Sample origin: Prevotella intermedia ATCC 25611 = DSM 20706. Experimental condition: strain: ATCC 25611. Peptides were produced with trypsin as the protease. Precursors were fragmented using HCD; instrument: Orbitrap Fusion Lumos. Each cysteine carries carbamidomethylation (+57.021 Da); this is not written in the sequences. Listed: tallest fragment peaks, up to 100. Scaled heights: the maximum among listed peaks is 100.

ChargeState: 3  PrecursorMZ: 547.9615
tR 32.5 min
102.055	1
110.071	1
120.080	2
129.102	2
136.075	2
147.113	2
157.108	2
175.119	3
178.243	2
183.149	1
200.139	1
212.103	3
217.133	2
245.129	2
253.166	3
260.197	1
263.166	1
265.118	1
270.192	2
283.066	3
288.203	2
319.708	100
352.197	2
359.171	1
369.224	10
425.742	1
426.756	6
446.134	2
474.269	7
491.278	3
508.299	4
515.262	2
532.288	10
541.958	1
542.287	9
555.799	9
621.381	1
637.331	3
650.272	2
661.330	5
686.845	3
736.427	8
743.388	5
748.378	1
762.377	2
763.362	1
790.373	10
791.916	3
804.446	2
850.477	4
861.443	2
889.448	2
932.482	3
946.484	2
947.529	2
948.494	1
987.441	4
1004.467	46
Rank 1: RIFDEEVDLRPPR (0.99)
PTMs: none; Chemical formula: C72H116N22O22; Calculated monoisotopic mass: 1640.8635 Da; Matched intensity: 80%; Cleavages seen: 10 of 12; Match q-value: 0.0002; Neutral mass: 1640.863 Da
Annotated peaks: {"y1": 175.119, "y3": 369.224, "y4++": 263.166, "y5++": 319.708, "y7++": 426.756, "y8++": 491.278, "y9++": 555.799, "y11++": 686.845, "y12++": 743.388, "b2": 270.192, "b4": 532.288, "b5": 661.330, "b6": 790.373, "b7": 889.448, "b8": 1004.467, "b10++": 637.331, "y1-H2O": 157.108, "y3-NH3": 352.197, "y4-NH3": 508.299, "y5-NH3": 621.381, "b2-NH3": 253.166, "b4-NH3": 515.262, "b8-NH3": 987.441, "a6": 762.377, "a7": 861.443, "precursor-H2O+++": 541.958, "precursor-NH3+++": 542.287, "immonium E": 102.055, "immonium F": 120.080}